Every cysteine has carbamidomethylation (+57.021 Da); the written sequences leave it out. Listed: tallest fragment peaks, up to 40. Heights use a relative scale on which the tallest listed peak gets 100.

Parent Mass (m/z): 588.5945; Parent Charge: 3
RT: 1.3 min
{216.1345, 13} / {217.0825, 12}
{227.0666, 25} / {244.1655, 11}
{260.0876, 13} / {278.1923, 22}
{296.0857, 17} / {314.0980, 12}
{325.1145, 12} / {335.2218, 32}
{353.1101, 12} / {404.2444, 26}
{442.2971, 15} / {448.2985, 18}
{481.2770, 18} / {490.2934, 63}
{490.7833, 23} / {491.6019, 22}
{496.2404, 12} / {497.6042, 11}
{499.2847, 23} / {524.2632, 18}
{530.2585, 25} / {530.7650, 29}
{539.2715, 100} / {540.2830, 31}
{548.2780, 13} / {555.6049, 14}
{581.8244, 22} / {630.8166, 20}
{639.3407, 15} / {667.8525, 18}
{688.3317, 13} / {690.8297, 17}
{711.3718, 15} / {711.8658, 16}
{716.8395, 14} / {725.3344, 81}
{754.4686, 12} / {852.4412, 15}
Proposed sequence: EDSGDAEAHAFK(+4)S(ph)PSK(+4)
Confidence: 95%
Mods: a SILAC label on K12, phosphorylation on S13 and a SILAC label on K16 | Chemical formula: C70H99[2H]8N20O31P | Intensity explained: 33% | Species: Homo sapiens | Stretches of unproven order: E1-S3, A6-E7, A8-H9, A10-S13, P14-K16
Ions assigned:
{216.1345, 13} <unknown> / {217.0825, 12} <a_2+>
{227.0666, 25} <b_2-H2O+> / {244.1655, 11} <unknown>
{260.0876, 13} <int. DSG> / {278.1923, 22} <unknown>
{296.0857, 17} <unknown> / {314.0980, 12} <b_3-H2O+>
{325.1145, 12} <unknown> / {335.2218, 32} <y_3+>
{353.1101, 12} <unknown> / {404.2444, 26} <y_4-H3PO4+>
{442.2971, 15} <unknown> / {448.2985, 18} <unknown>
{481.2770, 18} <unknown> / {490.2934, 63} <unknown>
{490.7833, 23} <unknown> / {491.6019, 22} <unknown>
{496.2404, 12} <unknown> / {497.6042, 11} <unknown>
{499.2847, 23} <unknown> / {524.2632, 18} <unknown>
{530.2585, 25} <unknown> / {530.7650, 29} <y_9++>
{539.2715, 100} <unknown> / {540.2830, 31} <unknown>
{548.2780, 13} <unknown> / {555.6049, 14} <unknown>
{581.8244, 22} <y_11-H3PO4++> / {630.8166, 20} <y_11++>
{639.3407, 15} <y_12-H3PO4++> / {667.8525, 18} <y_13-H3PO4++>
{688.3317, 13} <y_12++> / {690.8297, 17} <unknown>
{711.3718, 15} <y_14-H3PO4++> / {711.8658, 16} <unknown>
{716.8395, 14} <y_13++> / {725.3344, 81} <unknown>
{754.4686, 12} <y_7-H3PO4+> / {852.4412, 15} <y_7+>

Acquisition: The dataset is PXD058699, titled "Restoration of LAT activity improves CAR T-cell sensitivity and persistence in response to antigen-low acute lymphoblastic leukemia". The sample was obtained from Homo sapiens. Recorded for this sample: strain: Jurkat (CD22BBz CAR clone) co-incubated with NALM6; material: cells; time: 15 min co-incubation; extract: phosphopeptides (TiO2 and Fe-NTA enrichment); fraction: high pH fraction 5. Digest: trypsin. Spectra were acquired by HCD fragmentation; the instrument was Q Exactive HF-X.